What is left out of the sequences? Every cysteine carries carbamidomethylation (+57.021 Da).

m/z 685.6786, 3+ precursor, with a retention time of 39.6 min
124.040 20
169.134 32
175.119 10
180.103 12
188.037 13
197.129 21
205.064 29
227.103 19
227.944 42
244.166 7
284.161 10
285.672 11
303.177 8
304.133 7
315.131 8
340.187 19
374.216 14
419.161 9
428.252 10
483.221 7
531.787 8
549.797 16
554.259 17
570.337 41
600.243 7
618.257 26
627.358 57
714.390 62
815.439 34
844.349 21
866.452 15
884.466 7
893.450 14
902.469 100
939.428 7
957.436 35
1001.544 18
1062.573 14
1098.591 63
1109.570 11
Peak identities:
* 169.134 = int PV-28
* 175.119 = y1
* 197.129 = int PV
* 205.064 = b2
* 227.103 = int PE
* 284.161 = int PVS
* 285.672 = y6(2+)
* 303.177 = y3
* 304.133 = b3
* 315.131 = int N(+0.98)GAA
* 340.187 = int PEL
* 374.216 = y4
* 419.161 = b4
* 483.221 = b6-64
* 549.797 = y12(2+)
* 554.259 = b7-64
* 570.337 = y6
* 600.243 = b7-18
* 618.257 = b7
* 627.358 = y7
* 714.390 = y8
* 815.439 = y9
* 844.349 = b9
* 884.466 = y10-18
* 902.469 = y10
* 939.428 = b10-18
* 957.436 = b10
* 1001.544 = y11
* 1098.591 = y12
Call: GM(+15.99)VN(+0.98)GAAPELPVSTSGPVAGAR
Probability correct: 0.98
Modifications: oxidation on M2 and deamidation on N4; Monoisotopic mass: 2054.0103 Da; Precursor mass error: +1.8 ppm; Explained intensity: 81%; Bonds covered: 15 of 21; Precursor neutral mass: 2054.014 Da; Order not fixed by the main ion series: G1-M2, G5-A7, P8-E9, P17-V18, G20-A21

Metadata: Organisms in this study: Mus musculus and Heterocephalus glaber. Recorded for this sample: extract: in-gel tryptic digest. Protease for the digest: trypsin. Instrument: Orbitrap Exploris 480 (fragmentation by HCD).